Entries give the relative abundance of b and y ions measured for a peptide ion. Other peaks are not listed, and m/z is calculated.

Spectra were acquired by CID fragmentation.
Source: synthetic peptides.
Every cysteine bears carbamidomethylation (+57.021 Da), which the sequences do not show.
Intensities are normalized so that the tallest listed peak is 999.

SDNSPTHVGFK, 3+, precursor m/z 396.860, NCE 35
147.1128 10 y1
176.1050 9 y3++
203.0663 291 b2
294.1686 38 y5++
294.1812 38 y2
317.1092 20 b3
344.6925 34 y6++
351.2027 42 y3
370.1539 20 b7++
393.2189 6 y7++
404.1412 16 b4
436.7349 328 y8++
448.1989 3 b9++
450.2711 42 y4
493.7563 999 y9++
501.1940 8 b5
521.7331 11 b10++
551.2698 142 y10++
587.3300 47 y5
602.2416 2 b6
688.3777 21 y6
739.3005 1 b7
785.4304 86 y7
838.3690 1 b8
872.4625 3 y8
895.3904 1 b9

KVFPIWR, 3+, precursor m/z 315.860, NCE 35
175.1190 24 y1
181.1028 26 y2++
188.1232 1 b3++
228.1707 7 b2
236.6496 95 b4++
286.1712 30 y4++
293.1916 392 b5++
359.7054 21 y5++
361.1983 999 y2
375.2391 64 b3
386.2312 10 b6++
409.2396 3 y6++
472.2918 513 b4
474.2823 64 y3
571.3351 3 y4
585.3759 12 b5

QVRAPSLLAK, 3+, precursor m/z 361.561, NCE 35
147.1128 19 y1
166.1206 7 y3++
192.6213 1 b3++
218.1499 21 y2
222.6627 15 y4++
228.1343 9 b2
228.1399 9 b4++
266.1787 1 y5++
276.6663 13 b5++
314.7050 31 y6++
320.1823 4 b6++
331.2340 101 y3
350.2236 999 y7++
376.7243 3 b7++
384.2354 1 b3
428.2742 68 y8++
433.2664 11 b8++
444.3181 50 y4
455.2725 7 b4
468.7849 40 b9++
477.8084 27 y9++
531.3501 22 y5
552.3253 4 b5
628.4028 7 y6
639.3573 1 b6
699.4399 1 y7
752.4413 1 b7

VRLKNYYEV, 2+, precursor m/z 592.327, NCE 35
247.1288 52 y2
249.1815 1 b4++
256.1768 115 b2
306.2030 4 b5++
369.2609 73 b3
387.7347 68 b6++
408.2003 6 y6++
410.1922 65 y3
469.2664 192 b7++
497.3558 395 b4
533.7877 999 b8++
542.7929 825 y8++
573.2555 33 y4
611.3987 191 b5
687.2985 18 y5
774.4621 375 b6
815.3934 19 y6
928.4775 79 y7
937.5254 543 b7
1066.5680 37 b8
1084.5786 13 y8

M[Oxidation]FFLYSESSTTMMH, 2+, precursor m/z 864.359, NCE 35
287.1172 34 y2
295.1111 252 b2
418.1577 143 y3
442.1795 999 b3
519.2054 257 y4
555.2635 479 b4
587.2312 76 y10++
620.2531 243 y5
707.2851 393 y6
717.3074 98 y12++
718.3269 716 b5
794.3171 760 y7
805.3589 133 b6

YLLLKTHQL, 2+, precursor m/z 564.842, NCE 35
260.1605 102 y2
277.1547 770 b2
313.6847 19 y5++
316.2125 1 b5++
370.2267 63 y6++
390.2387 497 b3
397.2194 97 y3
426.7687 905 y7++
435.2658 32 b7++
483.3108 262 y8++
498.2671 363 y4
499.2951 979 b8++
503.3228 131 b4
626.3621 639 y5
631.4178 34 b5
732.4655 67 b6
739.4461 745 y6
852.5302 999 y7
869.5244 362 b7
965.6143 26 y8
997.5829 5 b8

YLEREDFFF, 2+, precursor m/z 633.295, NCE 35
277.1547 60 b2
313.1547 393 y2
346.1741 4 b5++
403.6876 4 b6++
406.1973 19 b3
460.2231 42 y3
477.2218 43 b7++
495.2218 5 y7++
550.7560 999 b8++
562.2984 97 b4
575.2500 17 y4
691.3409 70 b5
704.2926 13 y5
806.3679 159 b6
860.3937 63 y6
953.4363 852 b7
989.4363 201 y7
1100.5048 828 b8
1102.5204 22 y8

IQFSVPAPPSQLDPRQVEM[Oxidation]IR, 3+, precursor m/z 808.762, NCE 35
242.1499 72 b2
288.2030 16 y2
332.1783 2 y5++
389.2183 94 b3
396.2076 16 y6++
435.2384 2 y3
474.2582 9 y7++
476.2504 45 b4
522.7845 208 y8++
564.2810 12 y4
575.3188 778 b5
580.2980 12 y9++
663.3494 20 y5
700.8694 12 y11++
743.4086 62 b7
744.3854 59 y12++
791.4080 205 y6
817.4385 5 b15++
840.4614 24 b8
841.4382 300 y14++
881.4678 8 b16++
937.5142 23 b9
947.5091 6 y7
975.0173 174 y17++
995.5233 14 b18++
1018.5333 279 y18++
1024.5463 3 b10
1044.5619 158 y8
1092.0675 999 y19++
1125.5830 31 b20++
1152.6047 14 b11
1380.7158 25 b13
1400.7314 4 y11

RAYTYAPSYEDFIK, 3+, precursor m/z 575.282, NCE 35
204.1363 4 y3++
228.1455 6 b2
260.1969 17 y2
326.1711 7 y5++
328.1635 40 b5++
363.6821 328 b6++
391.2088 14 b3
407.2653 23 y3
407.7027 14 y6++
412.2085 61 b7++
451.2187 3 y7++
455.7245 46 b8++
492.2565 96 b4
499.7451 999 y8++
522.2922 34 y4
535.2637 169 y9++
537.2562 47 b9++
601.7775 34 b10++
616.7953 3 y10++
651.3348 83 y5
655.3198 349 b5
659.2910 43 b11++
667.3192 13 y11++
726.3569 876 b6
732.8251 70 b12++
748.8508 9 y12++
784.3694 5 y13++
789.3672 159 b13++
814.3981 55 y6
823.4097 11 b7
901.4302 56 y7
910.4418 15 b8
998.4829 266 y8
1069.5200 8 y9

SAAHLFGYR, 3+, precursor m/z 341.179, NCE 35
159.0764 122 b2
175.1190 35 y1
184.0899 4 b4++
198.1055 14 y3++
230.1135 3 b3
240.6319 10 b5++
271.6397 15 y4++
314.1661 26 b6++
328.1818 51 y5++
338.1823 1 y2
367.1725 29 b4
395.2037 88 y3
396.7112 56 y6++
424.2085 10 b8++
432.2298 999 y7++
467.7483 169 y8++
480.2565 11 b5
542.2722 44 y4
627.3250 2 b6
655.3562 40 y5
684.3464 1 b7

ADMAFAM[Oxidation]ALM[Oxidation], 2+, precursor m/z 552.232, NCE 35
166.0532 249 y1
187.0713 46 b2
279.1373 136 y2
318.1118 106 b3
350.1744 310 y3
389.1489 193 b4
497.2098 758 y4
536.2173 999 b5
568.2469 880 y5
607.2545 717 b6
715.3154 360 y6
754.2899 389 b7
786.3525 145 y7
825.3270 144 b8
917.3929 44 y8
938.4110 561 b9
1032.4199 9 y9

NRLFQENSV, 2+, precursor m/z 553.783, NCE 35
205.1183 99 y2
266.1555 1 b4++
271.1513 143 b2
319.1612 65 y3
384.2354 109 b3
394.7061 8 b6++
448.2038 136 y4
451.7276 80 b7++
495.2436 999 b8++
496.7616 15 y8++
531.3038 382 b4
576.2624 184 y5
659.3624 352 b5
723.3308 63 y6
788.4050 203 b6
836.4149 146 y7
902.4479 225 b7
989.4799 46 b8
992.5160 1 y8

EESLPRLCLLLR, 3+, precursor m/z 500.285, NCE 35
175.1190 6 y1
201.1472 16 y3++
257.6892 9 y4++
259.0925 42 b2
288.2030 41 y2
337.7045 17 y5++
346.1245 4 b3
356.6848 2 b6++
394.2466 18 y6++
401.2871 84 y3
413.2269 999 b7++
459.2086 12 b4
472.2971 192 y7++
493.2422 1 b8++
556.2613 3 b5
577.3655 83 y9++
606.3263 2 b10++
620.8815 392 y10++
662.8683 2 b11++
674.4018 50 y5
685.4028 11 y11++
712.3624 2 b6
787.4858 30 y6
825.4465 2 b7
943.5870 1 y7
1153.7238 1 y9